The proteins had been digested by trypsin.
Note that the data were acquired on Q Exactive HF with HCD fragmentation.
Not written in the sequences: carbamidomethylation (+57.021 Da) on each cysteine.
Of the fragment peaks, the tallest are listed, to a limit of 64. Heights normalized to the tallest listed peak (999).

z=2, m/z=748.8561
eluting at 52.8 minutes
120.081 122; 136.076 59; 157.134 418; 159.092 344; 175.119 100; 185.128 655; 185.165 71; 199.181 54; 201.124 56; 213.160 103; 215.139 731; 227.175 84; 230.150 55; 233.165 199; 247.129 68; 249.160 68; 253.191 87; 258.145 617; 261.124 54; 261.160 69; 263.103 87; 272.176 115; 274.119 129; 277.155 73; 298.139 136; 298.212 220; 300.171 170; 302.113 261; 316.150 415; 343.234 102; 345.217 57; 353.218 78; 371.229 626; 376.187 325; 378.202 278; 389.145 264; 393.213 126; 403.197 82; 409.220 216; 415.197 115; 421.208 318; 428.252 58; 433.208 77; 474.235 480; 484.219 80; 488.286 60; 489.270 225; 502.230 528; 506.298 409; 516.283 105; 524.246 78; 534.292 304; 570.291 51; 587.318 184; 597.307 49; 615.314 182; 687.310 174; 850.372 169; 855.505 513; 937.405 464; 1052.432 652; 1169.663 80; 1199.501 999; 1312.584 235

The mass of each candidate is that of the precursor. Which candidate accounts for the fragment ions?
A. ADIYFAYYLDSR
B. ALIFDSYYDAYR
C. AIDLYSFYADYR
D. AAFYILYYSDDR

(B)
Tally of matched b and y ions: 1 for A, 11 for B, 5 for C and 1 for D.

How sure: 99%
Ion assignments: {"175.119": "y1", "409.220": "y3", "524.246": "y4", "687.310": "y5", "850.372": "y6", "937.405": "y7", "1052.432": "y8", "1199.501": "y9", "1312.584": "y10", "185.128": "b2", "298.212": "b3", "157.134": "a2", "376.187": "internal-IFD", "489.270": "internal-LIFD", "120.081": "F immonium", "136.076": "Y immonium"}